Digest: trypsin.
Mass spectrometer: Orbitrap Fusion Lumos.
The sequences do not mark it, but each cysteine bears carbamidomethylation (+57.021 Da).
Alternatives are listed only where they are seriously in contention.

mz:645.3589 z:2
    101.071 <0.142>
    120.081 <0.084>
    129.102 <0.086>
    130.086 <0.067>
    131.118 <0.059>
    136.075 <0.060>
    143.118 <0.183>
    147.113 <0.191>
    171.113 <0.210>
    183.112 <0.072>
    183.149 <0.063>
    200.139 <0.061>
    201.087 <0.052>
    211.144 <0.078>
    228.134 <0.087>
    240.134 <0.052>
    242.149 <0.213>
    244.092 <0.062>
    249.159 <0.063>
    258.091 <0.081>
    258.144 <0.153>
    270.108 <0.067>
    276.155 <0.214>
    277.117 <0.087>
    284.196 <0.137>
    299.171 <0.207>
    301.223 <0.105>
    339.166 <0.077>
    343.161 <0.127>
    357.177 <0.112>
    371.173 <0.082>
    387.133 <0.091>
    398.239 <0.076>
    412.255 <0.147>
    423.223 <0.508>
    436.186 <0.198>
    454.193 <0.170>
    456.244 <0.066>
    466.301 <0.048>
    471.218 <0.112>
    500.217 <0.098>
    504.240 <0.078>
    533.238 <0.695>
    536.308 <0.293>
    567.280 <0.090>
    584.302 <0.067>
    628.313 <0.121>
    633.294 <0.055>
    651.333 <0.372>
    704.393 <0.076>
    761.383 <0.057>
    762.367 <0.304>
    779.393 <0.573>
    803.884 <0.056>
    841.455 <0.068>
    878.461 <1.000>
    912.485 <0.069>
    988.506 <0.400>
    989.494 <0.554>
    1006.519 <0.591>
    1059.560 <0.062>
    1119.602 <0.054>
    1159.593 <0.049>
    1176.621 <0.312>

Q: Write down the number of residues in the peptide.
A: Length: 11 residues.

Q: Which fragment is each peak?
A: y1 at 147.11; y2 at 276.16; y3 at 423.22; y4 at 536.31; y5 at 651.33; y6 at 779.39; y7 at 878.46; y8 at 1006.52; y9 at 1119.60; y10 at 1176.62; b2 at 171.11; b3 at 284.20; b4 at 412.26; y1-H2O at 129.10; y1-NH3 at 130.09; y2-H2O at 258.14; y6-H2O at 761.38; y6-NH3 at 762.37; y8-H2O at 988.51; y8-NH3 at 989.49; y10-NH3 at 1159.59; a2 at 143.12; internal QV-CO at 200.14; internal QV at 228.13; internal IQ at 242.15; internal QD at 244.09; internal FE at 277.12; internal GIQ at 299.17; internal VQD at 343.16; internal QDI at 357.18; internal GIQV at 398.24; internal VQDI at 456.24; internal QVQD at 471.22; Imm-Q at 101.07; Imm-F at 120.08

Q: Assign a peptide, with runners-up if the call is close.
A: {"LGIQVQDIFEK": "near certain"}

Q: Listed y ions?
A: y1, y2, y3, y4, y5, y6, y7, y8, y9 and y10.

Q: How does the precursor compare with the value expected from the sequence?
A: The error is +0.4 ppm relative to the theoretical m/z of 645.3586.

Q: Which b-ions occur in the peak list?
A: b2, b3 and b4.